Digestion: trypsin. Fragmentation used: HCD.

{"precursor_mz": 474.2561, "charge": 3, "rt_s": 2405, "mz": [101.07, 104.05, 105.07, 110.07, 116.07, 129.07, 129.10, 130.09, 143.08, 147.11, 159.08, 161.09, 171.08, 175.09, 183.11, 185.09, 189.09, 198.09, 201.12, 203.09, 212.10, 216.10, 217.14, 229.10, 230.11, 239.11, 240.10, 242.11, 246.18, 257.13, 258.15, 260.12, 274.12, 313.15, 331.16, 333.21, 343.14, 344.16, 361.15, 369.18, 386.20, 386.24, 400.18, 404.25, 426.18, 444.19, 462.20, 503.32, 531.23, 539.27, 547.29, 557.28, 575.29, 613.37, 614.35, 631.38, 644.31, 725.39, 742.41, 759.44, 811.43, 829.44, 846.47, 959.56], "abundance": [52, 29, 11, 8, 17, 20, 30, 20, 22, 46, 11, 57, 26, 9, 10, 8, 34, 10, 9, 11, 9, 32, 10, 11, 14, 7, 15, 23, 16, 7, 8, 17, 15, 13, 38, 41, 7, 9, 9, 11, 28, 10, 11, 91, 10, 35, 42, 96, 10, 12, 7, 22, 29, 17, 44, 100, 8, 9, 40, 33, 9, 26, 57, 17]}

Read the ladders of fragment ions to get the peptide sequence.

Precursor neutral mass is 1419.746 Da (m/z 474.2561, charge state 3+).

y series from the C-terminal end, starting value H2O + H+ (19.018):
y1 147.11: +128.09 = K
y2 246.18: +99.07 = V
y3 333.21: +87.03 = S
y4 404.25: +71.04 = A
y5 503.32: +99.07 = V
y6 631.38: +128.06 = Q
y7 759.44: +128.06 = Q
y8 846.47: +87.03 = S
y9 959.56: +113.09 = L/I
From the final y ion to the full peptide (MH+): 461.19 = a gap of unknown composition

b fragments, read from the N-terminus, starting with one proton (1.007):
b2 189.09: +188.08 = a gap, perhaps S + T
b3 260.12: +71.03 = A
b4 331.16: +71.04 = A
b5 462.20: +131.04 = M
b6 575.29: +113.09 = L/I

The steps fix <gap 188.08>AAMLSQQVASVK, where a mass stands for residues that they leave open. I and L are not distinguished.

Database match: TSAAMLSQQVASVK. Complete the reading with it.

188.08 = TS (calculated 188.080)
Peptide mass: 1419.739 Da (calculated).

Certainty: 99%
What each peak is:
101.07 → imm Q
104.05 → imm M
129.10 → y1-H2O
130.09 → y1-NH3
143.08 → internal-AA
147.11 → y1
159.08 → internal-SA
161.09 → a2
171.08 → b2-H2O
175.09 → internal-AM-CO
183.11 → internal-LS-H2O
189.09 → b2
198.09 → internal-SQ-H2O
201.12 → internal-LS
203.09 → internal-AM
212.10 → internal-SAA-H2O
216.10 → internal-SQ
230.11 → internal-SAA
242.11 → b3-H2O
246.18 → y2
257.13 → internal-QQ
258.15 → internal-VAS
260.12 → b3
274.12 → internal-AAM
313.15 → b4-H2O
331.16 → b4
333.21 → y3
344.16 → internal-SQQ
361.15 → internal-SAAM
386.20 → internal-QVAS
386.24 → y4-H2O
404.25 → y4
444.19 → b5-H2O
462.20 → b5
503.32 → y5
547.29 → a6
557.28 → b6-H2O
575.29 → b6
613.37 → y6-H2O
614.35 → y6-NH3
631.38 → y6
644.31 → b7-H2O
742.41 → y7-NH3
759.44 → y7
829.44 → y8-NH3
846.47 → y8
959.56 → y9